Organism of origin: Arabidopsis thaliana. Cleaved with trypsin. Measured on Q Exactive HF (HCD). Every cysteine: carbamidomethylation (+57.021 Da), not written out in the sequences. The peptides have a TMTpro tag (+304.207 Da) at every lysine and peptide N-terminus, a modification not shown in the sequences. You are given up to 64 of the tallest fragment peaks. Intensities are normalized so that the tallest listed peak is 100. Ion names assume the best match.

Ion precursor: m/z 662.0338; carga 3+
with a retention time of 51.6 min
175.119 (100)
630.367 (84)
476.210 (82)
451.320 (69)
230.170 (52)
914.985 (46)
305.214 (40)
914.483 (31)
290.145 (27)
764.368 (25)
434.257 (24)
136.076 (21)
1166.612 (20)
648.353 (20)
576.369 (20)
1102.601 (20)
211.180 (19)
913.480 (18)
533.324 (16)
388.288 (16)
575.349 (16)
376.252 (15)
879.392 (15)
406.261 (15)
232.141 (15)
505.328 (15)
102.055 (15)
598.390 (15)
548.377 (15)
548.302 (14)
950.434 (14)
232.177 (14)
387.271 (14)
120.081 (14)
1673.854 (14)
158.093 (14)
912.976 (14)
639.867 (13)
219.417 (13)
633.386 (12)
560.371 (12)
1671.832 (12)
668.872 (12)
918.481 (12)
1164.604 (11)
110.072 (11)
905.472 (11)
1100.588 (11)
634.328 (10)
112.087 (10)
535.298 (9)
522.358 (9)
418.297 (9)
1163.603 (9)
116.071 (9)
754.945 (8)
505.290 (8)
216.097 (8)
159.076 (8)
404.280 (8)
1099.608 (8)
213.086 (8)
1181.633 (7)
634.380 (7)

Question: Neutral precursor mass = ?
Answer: The expression (m/z − 1.00728) × 3 evaluates to 1983.080 Da.

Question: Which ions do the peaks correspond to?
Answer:
* 175.12 = y1
* 290.15 = y2
* 476.21 = y4
* 668.87 = y9²⁺
* 434.26 = b1
* 533.32 = b2
* 648.35 = b3
* 754.95 = b8²⁺
* 158.09 = y1-NH3
* 406.26 = a1
* 505.33 = a2
* 102.06 = imm E
* 112.09 = imm R-NH3
* 305.21 = intact tag

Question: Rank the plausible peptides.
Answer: EVDVTKLDGEDR
Probability: 0.99